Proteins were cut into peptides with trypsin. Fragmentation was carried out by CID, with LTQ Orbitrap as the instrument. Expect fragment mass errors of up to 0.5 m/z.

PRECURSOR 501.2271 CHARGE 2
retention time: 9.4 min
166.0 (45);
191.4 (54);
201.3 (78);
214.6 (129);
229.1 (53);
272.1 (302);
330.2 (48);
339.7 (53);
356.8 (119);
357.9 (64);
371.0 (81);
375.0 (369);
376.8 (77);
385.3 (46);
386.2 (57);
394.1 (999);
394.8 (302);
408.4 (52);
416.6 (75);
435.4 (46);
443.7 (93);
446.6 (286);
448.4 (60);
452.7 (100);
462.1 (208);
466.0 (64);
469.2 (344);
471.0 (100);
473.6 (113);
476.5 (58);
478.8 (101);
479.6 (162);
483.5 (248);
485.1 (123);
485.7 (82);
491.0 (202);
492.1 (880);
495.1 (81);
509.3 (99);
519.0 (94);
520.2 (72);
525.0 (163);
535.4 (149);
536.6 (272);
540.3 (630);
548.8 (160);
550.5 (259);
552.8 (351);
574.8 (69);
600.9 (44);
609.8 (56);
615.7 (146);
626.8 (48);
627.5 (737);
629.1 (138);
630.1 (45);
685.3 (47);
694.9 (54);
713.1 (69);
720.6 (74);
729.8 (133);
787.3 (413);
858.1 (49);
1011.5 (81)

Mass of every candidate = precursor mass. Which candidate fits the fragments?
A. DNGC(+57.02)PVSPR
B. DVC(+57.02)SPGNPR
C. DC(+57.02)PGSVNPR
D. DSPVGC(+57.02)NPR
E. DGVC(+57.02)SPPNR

B (DVC(+57.02)SPGNPR). Matched ions (b and y): 5 for A, 11 for B, 6 for C, 4 for D and 7 for E.

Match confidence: 99%
Assigned peaks:
* 272.1 = y2
* 386.2 = y3
* 540.3 = y5
* 627.5 = y6
* 787.3 = y7
* 394.1 = y7^2
* 443.7 = y8^2
* 375.0 = b3
* 462.1 = b4
* 713.1 = b7-NH3
* 492.1 = precursor-H2O^2